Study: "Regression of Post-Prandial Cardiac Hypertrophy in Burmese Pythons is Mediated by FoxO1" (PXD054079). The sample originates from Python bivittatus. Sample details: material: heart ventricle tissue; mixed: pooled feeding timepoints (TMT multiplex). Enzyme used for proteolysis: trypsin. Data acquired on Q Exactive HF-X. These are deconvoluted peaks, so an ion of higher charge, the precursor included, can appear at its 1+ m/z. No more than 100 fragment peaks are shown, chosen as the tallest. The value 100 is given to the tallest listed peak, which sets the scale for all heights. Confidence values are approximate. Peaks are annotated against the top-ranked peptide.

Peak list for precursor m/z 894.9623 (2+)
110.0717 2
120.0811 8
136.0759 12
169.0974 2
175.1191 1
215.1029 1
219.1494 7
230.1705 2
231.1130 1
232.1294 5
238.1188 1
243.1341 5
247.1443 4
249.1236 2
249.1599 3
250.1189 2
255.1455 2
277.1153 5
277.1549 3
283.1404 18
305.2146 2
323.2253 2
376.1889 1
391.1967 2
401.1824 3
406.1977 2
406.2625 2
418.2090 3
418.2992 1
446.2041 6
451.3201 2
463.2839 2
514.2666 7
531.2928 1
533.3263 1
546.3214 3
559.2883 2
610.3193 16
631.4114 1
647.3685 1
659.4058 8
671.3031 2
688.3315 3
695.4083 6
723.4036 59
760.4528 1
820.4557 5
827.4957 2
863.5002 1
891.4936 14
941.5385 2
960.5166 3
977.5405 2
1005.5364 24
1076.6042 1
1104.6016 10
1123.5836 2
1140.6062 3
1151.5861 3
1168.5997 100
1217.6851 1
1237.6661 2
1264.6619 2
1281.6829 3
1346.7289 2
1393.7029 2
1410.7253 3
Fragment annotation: 232.13 (y2 +VN) | 406.26 (b1 +(+304.21)-T) | 463.28 (b2 +G) | 610.32 (b3 +M(+15.99)) | 723.40 (b4 +L) | 820.46 (b5 +P) | 891.49 (b6 +A) | 1005.54 (b7 +N) | 1168.60 (b8 +Y) | 1281.68 (b9 +I) | 1410.73 (b10 +E) | 215.10 (y2-17) | 546.32 (b3-64) | 659.41 (b4-64) | 827.50 (b6-64) | 941.54 (b7-64) | 1104.60 (b8-64) | 1217.69 (b9-64) | 1264.66 (b9-17) | 1346.73 (b10-64) | 1393.70 (b10-17) | 695.41 (a4) | 863.50 (a6) | 977.54 (a7) | 1140.61 (a8) | 169.10 (PA internal) | 219.15 (FV-28 internal) | 243.13 (IE internal) | 247.14 (FV internal) | 249.16 (YI-28 internal) | 277.15 (YI internal) | 283.14 (PAN internal) | 376.19 (EFV internal) | 391.20 (NYI internal) | 406.20 (YIE internal) | 446.20 (PANY internal) | 559.29 (PANYI internal) | 688.33 (PANYIE internal) | 120.08 (immonium F) | 136.08 (immonium Y) | 305.21 (cleaved tag)
Putative IDs: {"(+304.21)-TGM(+15.99)LPANYIEFVN": "99%"}
Chemical formula: C75[13C]7H126N16[15N]2O24S | Protein match: Nebulette isoform X1 (NEBL, A0A9F2NVJ8) | Protein positions: 971-983 | Protein's organism: Python bivittatus | Observed mass: 1787.910 Da | Order not fixed by the main ion series: V12-N13